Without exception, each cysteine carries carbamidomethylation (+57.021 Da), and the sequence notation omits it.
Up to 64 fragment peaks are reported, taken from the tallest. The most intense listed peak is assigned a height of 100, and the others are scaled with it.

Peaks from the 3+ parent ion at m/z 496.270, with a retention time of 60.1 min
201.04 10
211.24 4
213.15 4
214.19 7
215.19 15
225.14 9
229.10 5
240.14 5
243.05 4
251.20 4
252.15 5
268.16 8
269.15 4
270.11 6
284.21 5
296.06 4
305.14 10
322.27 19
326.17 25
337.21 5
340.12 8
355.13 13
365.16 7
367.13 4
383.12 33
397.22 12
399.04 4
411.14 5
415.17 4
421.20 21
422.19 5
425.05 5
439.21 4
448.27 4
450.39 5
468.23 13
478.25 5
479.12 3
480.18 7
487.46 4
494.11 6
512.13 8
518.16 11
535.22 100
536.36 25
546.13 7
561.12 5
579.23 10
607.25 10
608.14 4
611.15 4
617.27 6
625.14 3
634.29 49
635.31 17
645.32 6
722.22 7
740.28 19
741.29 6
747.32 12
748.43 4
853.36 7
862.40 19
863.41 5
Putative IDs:
#1 EIDGPIDIVNVFR, secure, 99%
Modifications: none
Elemental formula: C67H107N17O21
Explained intensity: 57%
Cleavages seen: 8 of 12
Organism: Bacillus subtilis
Precursor neutral mass: 1485.788 Da
Peaks accounted for: 225.14 = b(2)-18; 243.05 = b(2); 268.16 = y(4)(2+); 305.14 = y(2)-17; 340.12 = b(3)-18; 415.17 = b(4); 421.20 = y(3); 422.19 = y(3) M+1; 494.11 = b(5)-18; 512.13 = b(5); 518.16 = y(4)-17; 535.22 = y(4); 536.36 = y(4) M+1; 607.25 = b(6)-18; 608.14 = b(6)-18 M+1; 617.27 = y(5)-17; 634.29 = y(5); 635.31 = y(5) M+1; 722.22 = b(7)-18; 740.28 = b(7); 741.29 = b(7) M+1; 747.32 = y(6); 748.43 = y(6) M+1; 853.36 = b(8); 862.40 = y(7); 863.41 = y(7) M+1

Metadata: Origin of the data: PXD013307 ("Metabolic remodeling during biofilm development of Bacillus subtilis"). Sampled organism(s): Bacillus subtilis subsp. subtilis NCIB 3610 = ATCC 6051 = DSM 10. The sample: strain: NCIB 3610; material: pellicle biofilm cells; time: 32 h. Cleavage enzyme: trypsin. Dissociation method: HCD. Fragment tolerance: 0.5 m/z.